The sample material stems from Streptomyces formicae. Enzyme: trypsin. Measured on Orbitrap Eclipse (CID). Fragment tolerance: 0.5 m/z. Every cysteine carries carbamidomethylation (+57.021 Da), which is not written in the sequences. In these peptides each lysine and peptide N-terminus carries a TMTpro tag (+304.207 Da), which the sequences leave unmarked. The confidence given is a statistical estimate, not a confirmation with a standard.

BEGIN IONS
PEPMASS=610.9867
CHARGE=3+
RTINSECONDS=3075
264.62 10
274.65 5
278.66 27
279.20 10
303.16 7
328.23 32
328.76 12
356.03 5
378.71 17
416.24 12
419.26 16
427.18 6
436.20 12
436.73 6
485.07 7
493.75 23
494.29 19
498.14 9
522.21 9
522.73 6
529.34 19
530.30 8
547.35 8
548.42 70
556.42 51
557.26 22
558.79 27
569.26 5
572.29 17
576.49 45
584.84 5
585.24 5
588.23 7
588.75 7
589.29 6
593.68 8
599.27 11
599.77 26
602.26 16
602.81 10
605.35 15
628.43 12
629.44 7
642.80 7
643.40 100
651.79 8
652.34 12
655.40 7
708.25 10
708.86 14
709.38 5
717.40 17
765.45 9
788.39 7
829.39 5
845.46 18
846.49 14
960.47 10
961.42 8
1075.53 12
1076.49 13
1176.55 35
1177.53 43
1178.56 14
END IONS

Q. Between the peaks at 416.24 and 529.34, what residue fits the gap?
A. For a gap of 113.10, the match is leucine or isoleucine (L/I), with residue mass 113.08.

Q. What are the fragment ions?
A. b(2) 2+ 278.66, y(2) 303.16, b(3) 2+ 328.23, b(4) 2+ 378.71, y(3) 416.24, b(1) 419.26, b(5) 2+ 436.20, b(6) 2+ 493.75, b(7) 2+ 522.21, y(4) 529.34, y(4) M+1 530.30, b(2) 556.42, b(2) M+1 557.26, y(10) 2+ 588.75, b(8) 2+ 602.26, parent-H2O 3+ 605.35, y(5) 628.43, b(9)-H2O 2+ 642.80, b(9) 2+ 651.79, b(3) 655.40, b(10) 2+ 708.25, y(6) 788.39, b(12) 2+ 829.39, y(7) 845.46, y(8) 960.47, y(8) M+1 961.42, y(9) 1075.53, y(10) 1176.55

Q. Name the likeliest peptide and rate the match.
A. NHVTDDGCVLIQR - 0.99

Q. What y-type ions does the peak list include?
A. y2, y3, y4, y5, y6, y7, y8, y9 and y10.

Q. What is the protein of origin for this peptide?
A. Methyltransferase domain-containing protein (KY5_1944c, A0A291Q5S7), residues 133 to 145.

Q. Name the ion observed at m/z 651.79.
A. Peak m/z 651.79 -> b(9) 2+: the first 9 residues (NHVTDDGCV), charge 2+.